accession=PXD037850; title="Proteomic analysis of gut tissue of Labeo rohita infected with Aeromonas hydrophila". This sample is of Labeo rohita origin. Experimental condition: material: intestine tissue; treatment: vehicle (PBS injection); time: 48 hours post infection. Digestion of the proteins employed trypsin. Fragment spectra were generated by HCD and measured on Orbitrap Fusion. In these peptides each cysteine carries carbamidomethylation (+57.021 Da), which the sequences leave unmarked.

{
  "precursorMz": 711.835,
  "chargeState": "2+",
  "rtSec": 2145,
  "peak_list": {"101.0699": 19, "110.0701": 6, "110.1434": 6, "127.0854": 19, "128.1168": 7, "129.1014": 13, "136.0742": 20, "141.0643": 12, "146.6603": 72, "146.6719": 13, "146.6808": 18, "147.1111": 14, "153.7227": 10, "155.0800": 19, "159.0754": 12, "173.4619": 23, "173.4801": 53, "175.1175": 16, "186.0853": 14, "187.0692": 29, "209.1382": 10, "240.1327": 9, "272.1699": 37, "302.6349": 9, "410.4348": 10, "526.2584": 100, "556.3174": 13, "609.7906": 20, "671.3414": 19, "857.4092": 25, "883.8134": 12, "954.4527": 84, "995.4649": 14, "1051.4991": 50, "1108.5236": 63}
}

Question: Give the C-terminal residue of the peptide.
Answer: Residue: arginine (R).

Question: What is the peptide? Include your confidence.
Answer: GEQGPPGEDANVPR (prob. 99%)

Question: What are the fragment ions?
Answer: immonium Q = 101.0699 | GP-CO internal = 127.0854 | GP internal = 155.0800 | a2 = 159.0754 | y1 = 175.1175 | QG internal = 186.0853 | b2 = 187.0692 | y2 = 272.1699 | y10 2+ = 526.2584 | y5 = 556.3174 | y12-H2O 2+ = 609.7906 | y6 = 671.3414 | y8 = 857.4092 | y9 = 954.4527 | y10 = 1051.4991 | y11 = 1108.5236

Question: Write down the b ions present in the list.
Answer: b2.

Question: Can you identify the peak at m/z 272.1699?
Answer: It is y2 at m/z 272.1699: the last 2 residues (PR), charge 1+.

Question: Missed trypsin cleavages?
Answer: No, none.